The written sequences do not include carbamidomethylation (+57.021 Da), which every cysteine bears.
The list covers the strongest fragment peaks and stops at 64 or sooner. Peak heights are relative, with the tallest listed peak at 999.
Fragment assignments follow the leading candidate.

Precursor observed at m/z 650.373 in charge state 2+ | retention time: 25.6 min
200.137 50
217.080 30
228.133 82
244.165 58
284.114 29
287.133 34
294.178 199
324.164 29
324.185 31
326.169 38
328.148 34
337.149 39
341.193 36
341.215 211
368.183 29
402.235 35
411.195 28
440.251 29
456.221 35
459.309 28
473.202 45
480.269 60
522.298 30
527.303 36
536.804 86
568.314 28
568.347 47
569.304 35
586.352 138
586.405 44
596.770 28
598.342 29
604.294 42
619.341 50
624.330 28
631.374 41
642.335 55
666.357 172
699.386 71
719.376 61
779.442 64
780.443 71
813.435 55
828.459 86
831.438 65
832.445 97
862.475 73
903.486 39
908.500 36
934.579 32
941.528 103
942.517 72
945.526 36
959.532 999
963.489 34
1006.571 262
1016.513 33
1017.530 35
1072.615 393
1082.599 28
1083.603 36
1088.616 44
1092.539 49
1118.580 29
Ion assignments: 294.18 is y2+; 522.30 is y4+; 619.34 is y5+; 862.48 is y7+; 959.53 is y8+; 480.27 is y8++; 1072.62 is y9+; 536.80 is y9++; 228.13 is b2+; 341.22 is b3+; 1006.57 is b9+; 941.53 is y8-H2O+; 942.52 is y8-NH3+; 568.31 is b10-H2O++; 200.14 is a2+; 326.17 is internal PLD; 341.19 is internal PSR; 666.36 is internal PSRPLD
Proposed peptide: NILPSRPLDFK - 0.99
Modified residues: none | Matched intensity: 59% | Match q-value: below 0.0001 | Precursor neutral mass: 1298.731 Da

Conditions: The sample originates from Mus musculus. The protease used was trypsin. Mass spectrometer used: timsTOF Pro 2.